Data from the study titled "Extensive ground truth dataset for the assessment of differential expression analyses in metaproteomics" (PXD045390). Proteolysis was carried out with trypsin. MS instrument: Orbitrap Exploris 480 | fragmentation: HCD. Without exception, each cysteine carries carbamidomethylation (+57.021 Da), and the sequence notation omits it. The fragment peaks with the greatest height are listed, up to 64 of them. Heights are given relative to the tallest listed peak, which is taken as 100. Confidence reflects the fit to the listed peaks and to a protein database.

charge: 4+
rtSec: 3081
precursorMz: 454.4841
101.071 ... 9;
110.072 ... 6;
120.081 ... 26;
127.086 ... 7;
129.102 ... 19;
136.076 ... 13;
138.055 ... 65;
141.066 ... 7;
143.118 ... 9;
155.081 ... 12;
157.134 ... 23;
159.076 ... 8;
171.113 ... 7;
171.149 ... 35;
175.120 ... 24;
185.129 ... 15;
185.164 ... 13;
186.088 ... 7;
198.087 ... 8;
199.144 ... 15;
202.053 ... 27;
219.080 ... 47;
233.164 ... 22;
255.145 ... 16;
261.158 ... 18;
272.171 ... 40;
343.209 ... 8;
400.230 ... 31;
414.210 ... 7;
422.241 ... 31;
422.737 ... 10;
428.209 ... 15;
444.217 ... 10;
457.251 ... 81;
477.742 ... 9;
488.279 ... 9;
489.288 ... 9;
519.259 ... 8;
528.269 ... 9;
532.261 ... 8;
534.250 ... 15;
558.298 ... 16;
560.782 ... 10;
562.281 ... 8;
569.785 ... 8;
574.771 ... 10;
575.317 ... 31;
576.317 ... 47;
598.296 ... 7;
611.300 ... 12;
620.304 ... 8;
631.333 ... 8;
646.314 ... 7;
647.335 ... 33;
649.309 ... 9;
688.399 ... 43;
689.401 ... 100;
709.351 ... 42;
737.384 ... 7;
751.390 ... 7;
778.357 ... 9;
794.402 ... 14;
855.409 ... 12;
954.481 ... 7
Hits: {"LADDRFHVTTTTGGAPR": 0.99}
Chemical formula: C77H123N25O26 | Calculated mass: 1813.9071 Da | Order not fixed by the main ion series: L1-A2, D3-H7
Marked peaks: y(1) (175.12); y(2) (272.17); y(3) (343.21); y(4) (400.23); y(5) (457.25); y(6) (558.30); b(2) (185.13); b(7) (855.41); b(7)++ (428.21); b(8) (954.48); b(8)++ (477.74); b(9)++ (528.27); y(2)-NH3 (255.15); b(9)-H2O++ (519.26); b(10)-H2O++ (569.79); b(11)-H2O++ (620.30); a(2) (157.13); int. GGA (186.09); immonium H (110.07); immonium F (120.08)